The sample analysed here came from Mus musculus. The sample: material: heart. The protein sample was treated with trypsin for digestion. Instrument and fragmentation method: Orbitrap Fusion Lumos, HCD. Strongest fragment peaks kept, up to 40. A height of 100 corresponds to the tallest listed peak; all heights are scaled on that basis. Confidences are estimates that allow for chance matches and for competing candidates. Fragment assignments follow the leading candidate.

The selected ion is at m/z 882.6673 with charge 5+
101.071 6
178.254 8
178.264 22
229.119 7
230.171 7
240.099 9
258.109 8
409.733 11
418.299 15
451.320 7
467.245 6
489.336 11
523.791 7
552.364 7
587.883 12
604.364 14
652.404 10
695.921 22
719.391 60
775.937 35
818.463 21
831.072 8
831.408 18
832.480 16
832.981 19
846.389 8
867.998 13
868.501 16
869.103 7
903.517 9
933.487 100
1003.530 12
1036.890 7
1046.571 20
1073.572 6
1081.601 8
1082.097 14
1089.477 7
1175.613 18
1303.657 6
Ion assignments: 451.320 = y1, 552.364 = y7++, 587.883 = y8++, 652.404 = y9++, 695.921 = y10++, 775.937 = y11++, 832.480 = y12++, 867.998 = y13++, 903.517 = y14++, 1081.601 = y18++, 418.299 = b1, 489.336 = b2, 604.364 = b3, 719.391 = b4, 818.463 = b5, 933.487 = b6, 1046.571 = b7, 1175.613 = b8, 831.072 = b21+++, 229.119 = int DL, 240.099 = int EQ-H2O, 258.109 = int EQ, 101.071 = imm. Q, 831.408 = b21+++ 13C, 832.981 = y12++ 13C, 868.501 = y13++ 13C, 1082.097 = y18++ 13C
Proposed peptide: [+304.2071]-LADDVDLEQVANETHGHVGADLAALC[+57.0215]SEAALQAIRK[+304.2071] (0.99)
Modifications: a TMTpro tag on the N-terminus, carbamidomethylation on C26 and a TMTpro tag on K36; Molecular formula: C176[13C]14H312N50[15N]4O63S; Precursor error: +1.3 ppm; Bond coverage: 19 of 35; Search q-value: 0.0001; Source protein: Transitional endoplasmic reticulum ATPase (Vcp, Q01853); Position in protein: 390-425; Organism: Mus musculus; Residues whose order the peaks leave open: Q9-V18, G19-D21, A30-R35